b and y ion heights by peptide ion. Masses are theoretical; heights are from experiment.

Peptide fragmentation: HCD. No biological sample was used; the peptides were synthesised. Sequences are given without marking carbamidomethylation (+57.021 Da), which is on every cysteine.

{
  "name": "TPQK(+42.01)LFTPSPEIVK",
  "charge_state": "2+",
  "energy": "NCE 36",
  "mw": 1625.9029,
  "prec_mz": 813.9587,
  "mz": [147.113,199.108,246.181,327.166,359.265,497.272,585.361,610.356,672.393,757.424,769.445,858.472,870.493,1017.562,1130.646,1268.652,1300.751,1428.810],
  "abundance": [45,31,33,22,9,65,77,32,16,21,100,7,38,46,46,5,23,5],
  "assignment": ["y1","b2","y2","b3","y3","b4","y5","b5","y6","b6","y7","b7","y8","y9","y10","b11","y11","y12"]
}

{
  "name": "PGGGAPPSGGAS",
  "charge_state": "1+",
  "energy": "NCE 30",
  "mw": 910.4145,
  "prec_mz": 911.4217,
  "mz": [340.162,437.214,475.215,534.267,572.267,621.299,643.305,678.321,735.342,757.348,806.379],
  "abundance": [5,9,6,1,100,3,2,3,2,1,5],
  "assignment": ["b5","b6","y6","b7","y7","b8","y8","b9","b10","y10","b11"]
}

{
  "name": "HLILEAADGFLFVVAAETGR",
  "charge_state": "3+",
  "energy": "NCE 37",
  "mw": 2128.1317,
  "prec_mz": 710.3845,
  "mz": [175.119,232.140,251.150,333.188,339.203,352.190,364.234,374.721,432.235,460.745,462.231,477.318,533.268,534.280,590.822,604.305,606.361,677.398,703.373,748.435,802.442,863.462,920.484,949.510,1062.594,1067.552,1180.636,1327.704],
  "abundance": [40,14,33,28,5,4,18,5,4,14,26,14,55,21,4,91,20,34,100,19,62,13,75,58,15,65,28,5],
  "assignment": ["y1","y2","b2","y3","b6²⁺","y7²⁺","b3","b7²⁺","b8²⁺","b9²⁺","y4","b4","y5","b10²⁺","b11²⁺","y6","b5","b6","y7","b7","y8","b8","b9","y9","y10","b10","b11","b12"]
}

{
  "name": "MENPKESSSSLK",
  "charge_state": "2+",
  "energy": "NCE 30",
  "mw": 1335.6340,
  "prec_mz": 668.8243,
  "mz": [147.113,261.090,481.761,538.783,608.325,737.368,1076.558],
  "abundance": [3,7,2,100,2,4,21],
  "assignment": ["y1","b2","y9²⁺","y10²⁺","y6","y7","y10"]
}

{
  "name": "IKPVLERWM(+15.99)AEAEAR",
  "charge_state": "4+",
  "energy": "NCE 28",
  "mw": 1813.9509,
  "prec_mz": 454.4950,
  "mz": [175.119,223.622,242.186,246.156,276.199,341.543,375.199,390.555,414.234,438.307,446.236,511.811,525.265,567.963,575.278,585.329,620.847,632.791,646.315,685.368,689.333,720.887,738.867,787.393],
  "abundance": [13,5,22,44,2,6,30,20,2,4,100,11,13,8,31,25,22,23,11,5,22,1,8,4],
  "assignment": ["y1","y4²⁺","b2","y2","b5²⁺","b8³⁺","y3","b9³⁺","b10³⁺","b4","y4","b8²⁺","y13³⁺","y14³⁺","y5","b9²⁺","b10²⁺","y10²⁺","y6","b11²⁺","y11²⁺","b12²⁺","y12²⁺","y13²⁺"]
}

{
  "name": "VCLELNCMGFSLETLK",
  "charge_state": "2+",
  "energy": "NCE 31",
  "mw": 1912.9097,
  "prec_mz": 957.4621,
  "mz": [147.113,260.106,260.197,361.245,373.190,490.287,502.233,603.371,690.403,837.472,894.493,1025.534,1185.564,1299.607,1412.691,1541.734,1654.818],
  "abundance": [17,100,4,21,41,22,30,17,31,14,46,29,33,47,26,17,7],
  "assignment": ["y1","b2","y2","y3","b3","y4","b4","y5","y6","y7","y8","y9","y10","y11","y12","y13","y14"]
}

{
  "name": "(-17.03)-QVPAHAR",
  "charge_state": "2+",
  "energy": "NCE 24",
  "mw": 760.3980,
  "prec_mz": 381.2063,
  "mz": [175.119,211.108,246.156,276.156,308.160,383.215,454.252,516.257,551.305],
  "abundance": [2,2,6,100,3,11,9,2,12],
  "assignment": ["y1","b2","y2","y5²⁺","b3","y3","y4","b5","y5"]
}

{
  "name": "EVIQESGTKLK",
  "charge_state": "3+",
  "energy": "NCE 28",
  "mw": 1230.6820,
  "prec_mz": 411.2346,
  "mz": [147.113,229.118,260.197,273.684,317.200,381.721,388.292,445.751,489.340,502.293,546.361,633.393,762.436,890.494],
  "abundance": [41,23,23,14,50,27,18,95,14,91,45,95,100,23],
  "assignment": ["y1","b2","y2","y5²⁺","y6²⁺","y7²⁺","y3","y8²⁺","y4","y9²⁺","y5","y6","y7","y8"]
}

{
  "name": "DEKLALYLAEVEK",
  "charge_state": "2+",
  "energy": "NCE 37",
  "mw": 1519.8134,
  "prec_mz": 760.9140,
  "mz": [147.113,245.077,276.155,373.172,375.224,486.256,504.266,557.293,575.304,638.879,670.377,688.388,833.440,851.451,946.524,964.535,1017.562,1035.572,1146.604,1148.656],
  "abundance": [60,27,69,14,56,100,41,34,57,5,15,40,23,49,10,36,6,70,5,33],
  "assignment": ["y1","b2","y2","b3","y3","b4","y4","b5","y5","y11²⁺","b6","y6","b7","y7","b8","y8","b9","y9","b10","y10"]
}

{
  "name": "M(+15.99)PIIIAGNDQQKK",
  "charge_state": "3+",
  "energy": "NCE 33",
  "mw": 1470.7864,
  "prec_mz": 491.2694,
  "mz": [147.113,245.095,275.208,323.680,358.180,380.701,403.266,409.212,444.730,471.264,501.272,531.325,557.814,584.348,614.356,646.352,655.385,662.883,712.406,760.395,817.416,888.453,1001.537,1114.621],
  "abundance": [44,30,19,18,52,20,12,41,100,55,74,21,43,31,15,34,6,15,4,16,52,60,24,8],
  "assignment": ["y1","b2","y2","y5²⁺","b3","y6²⁺","y3","y7²⁺","y8²⁺","b4","y9²⁺","y4","y10²⁺","b5","y11²⁺","y5","b6","y12²⁺","b7","y6","y7","y8","y9","y10"]
}

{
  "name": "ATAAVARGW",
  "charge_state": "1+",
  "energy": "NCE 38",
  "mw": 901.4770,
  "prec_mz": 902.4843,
  "mz": [173.092,205.097,244.129,262.119,315.166,414.235,418.220,485.272,489.257,588.325,641.373,659.362,698.394,730.399],
  "abundance": [13,3,40,14,100,26,8,6,4,4,27,6,5,6],
  "assignment": ["b2","y1","b3","y2","b4","b5","y3","b6","y4","y5","b7","y6","b8","y7"]
}

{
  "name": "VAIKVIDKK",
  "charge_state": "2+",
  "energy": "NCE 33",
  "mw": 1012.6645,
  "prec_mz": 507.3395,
  "mz": [147.113,171.113,275.208,284.197,365.745,390.235,412.292,422.287,457.805,503.319,511.360,602.387,624.444,730.482,739.471,843.566,867.566,914.603],
  "abundance": [49,49,100,12,18,21,26,29,34,31,41,67,15,66,36,29,7,14],
  "assignment": ["y1","b2","y2","b3","y6²⁺","y3","b4","y7²⁺","y8²⁺","y4","b5","y5","b6","y6","b7","y7","b8","y8"]
}

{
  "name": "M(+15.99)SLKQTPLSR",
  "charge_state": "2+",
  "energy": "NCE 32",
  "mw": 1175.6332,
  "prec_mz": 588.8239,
  "mz": [175.119,235.075,262.151,348.159,375.235,415.248,471.790,472.288,476.254,501.768,515.306,573.336,604.312,701.394,705.360,829.489,942.573,1029.605],
  "abundance": [15,29,4,28,1,17,11,48,4,1,13,53,7,100,5,67,21,9],
  "assignment": ["y1","b2","y2","b3","y3","y7²⁺","y8²⁺","y4","b4","b9²⁺","y9²⁺","y5","b5","y6","b6","y7","y8","y9"]
}